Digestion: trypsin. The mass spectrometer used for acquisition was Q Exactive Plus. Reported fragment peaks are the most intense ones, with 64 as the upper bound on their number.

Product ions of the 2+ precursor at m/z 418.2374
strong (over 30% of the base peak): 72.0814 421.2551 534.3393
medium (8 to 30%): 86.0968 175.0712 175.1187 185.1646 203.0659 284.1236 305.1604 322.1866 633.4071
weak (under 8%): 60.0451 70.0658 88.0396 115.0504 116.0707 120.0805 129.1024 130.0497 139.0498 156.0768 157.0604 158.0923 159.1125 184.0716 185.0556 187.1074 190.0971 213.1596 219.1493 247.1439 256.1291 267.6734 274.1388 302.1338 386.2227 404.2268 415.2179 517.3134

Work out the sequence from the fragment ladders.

The precursor sits at m/z 418.2374 with charge 2+, so the neutral mass is 834.460 Da.

y ions, from the C-terminus, starting at water plus a proton (19.018):
y1 175.1187: +156.1009 = R
y2 322.1866: +147.0679 = F
y3 421.2551: +99.0685 = V
y4 534.3393: +113.0842 = L/I
y5 633.4071: +99.0678 = V
Step from the last y ion to MH+: 202.06 = perhaps A + M, or C + V, or D + S (order unknown)

Beginning at a proton (1.007), read the b ions from the N-terminus:
b2 203.0659: +202.0586 = perhaps A + M, or C + V, or D + S (order unknown)
b3 302.1338: +99.0679 = V
b4 415.2179: +113.0841 = L/I
Difference between MH+ less water and the last b ion: 402.24 = a gap, left open

Result: <gap 202.0586>VLVFR, incomplete where a mass is shown. Any L could be I.

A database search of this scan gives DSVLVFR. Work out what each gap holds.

DS accounts for the 202.0586 gap (calc. 202.059).
Whole peptide: calculated 834.460 Da, measured 834.460.

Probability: 99%
Assigned peaks: {"y_1": 175.1187, "y_2": 322.1866, "y_3": 421.2551, "y_4": 534.3393, "y_4^2+": 267.6734, "y_5": 633.4071, "b_2": 203.0659, "b_3": 302.1338, "b_4": 415.2179, "y_1-NH3": 158.0923, "y_2-NH3": 305.1604, "y_3-NH3": 404.2268, "y_4-NH3": 517.3134, "b_2-H2O": 185.0556, "b_3-H2O": 284.1236, "a_1": 88.0396, "a_2": 175.0712, "a_3": 274.1388, "int(SV-CO)": 159.1125, "int(VL-CO)": 185.1646, "int(SV)": 187.1074, "int(VL)": 213.1596, "int(VF-CO)": 219.1493, "int(VF)": 247.1439, "immonium S": 60.0451, "immonium V": 72.0814, "immonium L/I": 86.0968, "immonium F": 120.0805}